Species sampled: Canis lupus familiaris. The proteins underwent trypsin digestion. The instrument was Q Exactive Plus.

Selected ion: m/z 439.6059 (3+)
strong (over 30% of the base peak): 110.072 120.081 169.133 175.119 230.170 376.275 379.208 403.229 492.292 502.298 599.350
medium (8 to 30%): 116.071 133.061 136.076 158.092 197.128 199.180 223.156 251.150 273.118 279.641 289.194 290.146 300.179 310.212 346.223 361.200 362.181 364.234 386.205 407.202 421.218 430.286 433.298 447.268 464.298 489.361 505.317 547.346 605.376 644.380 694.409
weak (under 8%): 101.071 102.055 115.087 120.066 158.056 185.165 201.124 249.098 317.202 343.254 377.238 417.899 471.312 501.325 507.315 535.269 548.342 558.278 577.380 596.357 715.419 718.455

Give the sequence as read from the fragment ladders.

Precursor m/z = 439.6059, charge = 3+, neutral mass = 1315.796 Da.

Beginning at water plus a proton (19.018), read the y ions from the C-terminus:
y1 175.119: +156.101 = R
y2 290.146: +115.027 = D
y3 403.229: +113.083 = L/I
y4 502.298: +99.069 = V
y5 599.350: +97.052 = P
Remainder from the last y ion to MH+: 717.45 = an unassigned stretch

Reading the b ions from the N-terminus, with a proton (1.007) as the start:
b ion 379.208: +378.201 = an unassigned stretch
b ion 492.292: +113.084 = L/I
b ion 605.376: +113.084 = L/I
b ion 718.455: +113.079 = L/I

Reading, N- to C-terminus: <gap 378.201>LLLPVLDR (unresolved stretches are given as masses). Leu and Ile weigh the same, so both are written L.

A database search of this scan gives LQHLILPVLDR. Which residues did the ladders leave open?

LQH accounts for the 378.201 gap (calc. 378.202).
Peptide mass: 1315.798 Da (calculated).

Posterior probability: 99%
Assigned peaks: {"y1": 175.12, "y2": 290.15, "y3": 403.23, "y4": 502.30, "y5": 599.35, "y5++": 300.18, "b3": 379.21, "b4": 492.29, "b5": 605.38, "b6": 718.46, "y1-NH3": 158.09, "y2-NH3": 273.12, "y3-NH3": 386.21, "b3-H2O": 361.20, "b3-NH3": 362.18, "a4": 464.30, "a5": 577.38, "internal PV-CO": 169.13, "internal PV": 197.13, "internal HL-CO": 223.16, "internal HL": 251.15, "internal LPV": 310.21, "internal HLI": 364.23, "imm Q": 101.07, "imm H": 110.07}